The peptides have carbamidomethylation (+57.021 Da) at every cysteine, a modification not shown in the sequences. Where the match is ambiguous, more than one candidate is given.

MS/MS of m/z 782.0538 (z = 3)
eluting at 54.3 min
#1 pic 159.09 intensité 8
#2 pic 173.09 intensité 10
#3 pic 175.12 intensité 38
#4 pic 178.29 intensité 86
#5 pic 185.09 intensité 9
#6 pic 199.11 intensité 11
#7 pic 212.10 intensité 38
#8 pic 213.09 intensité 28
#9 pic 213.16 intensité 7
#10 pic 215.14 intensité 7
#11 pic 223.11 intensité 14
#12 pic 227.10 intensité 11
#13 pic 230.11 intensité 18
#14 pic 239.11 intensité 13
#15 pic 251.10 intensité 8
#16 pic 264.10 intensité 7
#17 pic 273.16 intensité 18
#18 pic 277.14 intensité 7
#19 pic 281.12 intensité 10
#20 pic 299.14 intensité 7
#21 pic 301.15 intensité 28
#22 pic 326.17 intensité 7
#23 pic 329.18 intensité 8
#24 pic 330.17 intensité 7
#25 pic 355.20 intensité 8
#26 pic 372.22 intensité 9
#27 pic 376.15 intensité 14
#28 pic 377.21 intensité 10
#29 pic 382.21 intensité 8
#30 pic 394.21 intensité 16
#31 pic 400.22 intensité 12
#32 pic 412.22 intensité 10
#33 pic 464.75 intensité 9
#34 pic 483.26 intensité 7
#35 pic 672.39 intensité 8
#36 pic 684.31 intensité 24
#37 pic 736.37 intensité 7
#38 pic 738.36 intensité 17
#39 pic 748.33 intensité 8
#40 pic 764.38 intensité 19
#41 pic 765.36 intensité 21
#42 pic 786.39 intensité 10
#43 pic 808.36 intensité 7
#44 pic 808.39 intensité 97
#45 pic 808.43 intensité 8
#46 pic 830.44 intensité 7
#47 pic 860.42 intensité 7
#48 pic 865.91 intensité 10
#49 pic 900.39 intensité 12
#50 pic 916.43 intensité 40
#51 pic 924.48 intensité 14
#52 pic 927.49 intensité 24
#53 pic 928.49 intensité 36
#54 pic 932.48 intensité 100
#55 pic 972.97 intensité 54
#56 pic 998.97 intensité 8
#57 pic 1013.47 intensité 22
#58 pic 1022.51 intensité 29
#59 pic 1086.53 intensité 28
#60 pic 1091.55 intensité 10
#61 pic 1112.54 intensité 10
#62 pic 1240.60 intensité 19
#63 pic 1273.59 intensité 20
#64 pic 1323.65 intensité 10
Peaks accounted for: y1 (175.12), y5 (764.38), y7 (932.48), y10 (1273.59), y12++ (808.39), y13++ (865.91), y14++ (916.43), y15++ (972.97), y16++ (1022.51), y18++ (1086.53), b2 (173.09), b3 (230.11), b4 (301.15), b5 (400.22), b3-H2O (212.10), b5-H2O (382.21), a4 (273.16), a5 (372.22), DP-CO internal (185.09), PE-CO internal (199.11), DP internal (213.09), VI internal (213.16), IT internal (215.14), PE internal (227.10), TGAV internal (329.18), ITD internal (330.17), Imm-W (159.09)
Peptide matches: {"ATGAVITDWRPEDPAFWQQR": 0.99}
Modifications: none; Formula: C106H154N30O31; Calculated monoisotopic mass: 2343.1396 Da; Mass error: -0.0 ppm; Protein's organism: Escherichia coli; Precursor neutral mass: 2343.140 Da; Order not fixed by the main ion series: A1-T2, W9-R10, P11-D13, P14-A15, F16-Q19

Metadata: The sample derives from Escherichia coli. Experimental condition: run type: fraction series; strain: K12; material: affinity pull-down eluate from cell lysate; genotype: SPA-tagged yacL; treatment: anti-FLAG pull-down, bait YacL; extract: sulfo-SDA crosslinked tryptic peptides, peptide size exclusion fraction; fraction: SEC fraction 08. The protease used was trypsin. Spectra from Orbitrap Fusion Lumos.